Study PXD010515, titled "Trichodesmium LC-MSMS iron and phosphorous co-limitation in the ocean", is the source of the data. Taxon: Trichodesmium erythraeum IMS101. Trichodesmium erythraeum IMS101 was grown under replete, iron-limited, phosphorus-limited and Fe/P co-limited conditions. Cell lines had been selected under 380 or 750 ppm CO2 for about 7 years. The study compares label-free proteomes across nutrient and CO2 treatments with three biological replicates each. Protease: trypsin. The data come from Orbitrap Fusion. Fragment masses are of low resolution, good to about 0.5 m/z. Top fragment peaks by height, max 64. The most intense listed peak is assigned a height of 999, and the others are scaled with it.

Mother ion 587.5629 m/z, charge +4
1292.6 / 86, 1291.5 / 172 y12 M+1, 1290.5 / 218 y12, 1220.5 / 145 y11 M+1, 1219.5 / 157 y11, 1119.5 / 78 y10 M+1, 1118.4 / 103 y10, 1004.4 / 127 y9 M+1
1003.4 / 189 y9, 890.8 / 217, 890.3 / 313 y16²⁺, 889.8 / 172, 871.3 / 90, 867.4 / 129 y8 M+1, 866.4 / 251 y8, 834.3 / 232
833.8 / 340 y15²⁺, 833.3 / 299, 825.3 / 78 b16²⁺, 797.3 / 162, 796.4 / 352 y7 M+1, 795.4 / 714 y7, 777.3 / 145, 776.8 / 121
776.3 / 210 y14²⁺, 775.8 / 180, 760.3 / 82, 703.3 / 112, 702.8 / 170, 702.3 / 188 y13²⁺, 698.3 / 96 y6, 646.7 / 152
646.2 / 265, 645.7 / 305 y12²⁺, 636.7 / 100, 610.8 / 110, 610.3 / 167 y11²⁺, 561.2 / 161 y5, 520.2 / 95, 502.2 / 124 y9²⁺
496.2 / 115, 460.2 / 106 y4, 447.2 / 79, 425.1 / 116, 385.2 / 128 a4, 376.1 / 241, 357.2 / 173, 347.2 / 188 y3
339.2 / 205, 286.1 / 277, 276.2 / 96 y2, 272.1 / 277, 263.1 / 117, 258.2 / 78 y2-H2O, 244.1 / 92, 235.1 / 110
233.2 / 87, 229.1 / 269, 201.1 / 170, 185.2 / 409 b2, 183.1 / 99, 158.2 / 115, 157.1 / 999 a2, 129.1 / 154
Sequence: ALLDGVIDFIATDHAPHTLAEK
Probability correct: 0.99
Mods: none
Calculated mass: 2346.2220 Da
Bonds covered: 16 of 21
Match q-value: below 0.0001
Observed mass: 2346.222 Da
Order taken from the database: A1-L2, L3-V6, E21-K22